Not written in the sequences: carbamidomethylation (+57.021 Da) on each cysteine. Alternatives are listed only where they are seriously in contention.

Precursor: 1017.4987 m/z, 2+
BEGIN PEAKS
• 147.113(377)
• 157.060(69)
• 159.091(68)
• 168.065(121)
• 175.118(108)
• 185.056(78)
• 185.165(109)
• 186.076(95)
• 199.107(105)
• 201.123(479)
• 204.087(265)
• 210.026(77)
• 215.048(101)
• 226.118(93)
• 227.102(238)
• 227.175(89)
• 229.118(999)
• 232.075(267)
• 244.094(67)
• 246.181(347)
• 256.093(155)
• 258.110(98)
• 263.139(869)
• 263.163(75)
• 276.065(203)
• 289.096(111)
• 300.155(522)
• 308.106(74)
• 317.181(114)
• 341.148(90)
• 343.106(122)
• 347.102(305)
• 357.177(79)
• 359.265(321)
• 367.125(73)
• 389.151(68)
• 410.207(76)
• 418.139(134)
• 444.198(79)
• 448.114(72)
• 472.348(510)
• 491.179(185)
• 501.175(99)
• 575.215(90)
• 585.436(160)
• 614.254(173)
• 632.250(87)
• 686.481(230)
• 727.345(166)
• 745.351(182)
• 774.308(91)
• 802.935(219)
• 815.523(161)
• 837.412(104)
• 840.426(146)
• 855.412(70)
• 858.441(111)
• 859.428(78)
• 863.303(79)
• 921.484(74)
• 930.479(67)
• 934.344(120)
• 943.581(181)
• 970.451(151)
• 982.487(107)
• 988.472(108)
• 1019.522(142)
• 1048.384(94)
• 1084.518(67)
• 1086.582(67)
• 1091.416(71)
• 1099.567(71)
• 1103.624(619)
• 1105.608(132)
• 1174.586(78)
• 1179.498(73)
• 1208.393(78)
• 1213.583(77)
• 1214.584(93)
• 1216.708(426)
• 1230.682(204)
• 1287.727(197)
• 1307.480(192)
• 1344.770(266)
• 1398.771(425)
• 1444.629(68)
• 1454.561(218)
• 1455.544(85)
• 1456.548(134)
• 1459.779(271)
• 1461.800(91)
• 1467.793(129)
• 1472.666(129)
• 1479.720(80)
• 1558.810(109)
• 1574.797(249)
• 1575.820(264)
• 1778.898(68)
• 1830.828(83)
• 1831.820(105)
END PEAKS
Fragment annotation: y1 = 147.113; y2 = 246.181; y3 = 359.265; y4 = 472.348; y5 = 585.436; y6 = 686.481; y7 = 815.523; y8 = 943.581; y9 = 1103.624; y10 = 1216.708; y11 = 1287.727; y12 = 1344.770; y13 = 1459.779; y14 = 1574.797; b2 = 229.118; b3 = 300.155; b5 = 575.215; b10 = 1091.416; y9-NH3 = 1086.582; a2 = 201.123; int N(deam)GA = 244.094; int ACD = 347.102; int N(deam)GAL = 357.177; int CQE = 418.139; int CDN(deam)G = 448.114
Plausible peptides:
* VEACDN(deam)GALCQETILLVK | high
Modified residues: deamidation on N6
Mass error: +0.9 ppm
Explained intensity: 42%
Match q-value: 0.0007
Neutral mass: 2032.983 Da

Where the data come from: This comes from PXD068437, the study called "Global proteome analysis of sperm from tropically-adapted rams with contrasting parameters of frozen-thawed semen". The sample originates from Ovis aries. Conditions of this sample: strain: hair sheep. Proteins were proteolysed with trypsin. The peptides were measured on Q Exactive Plus.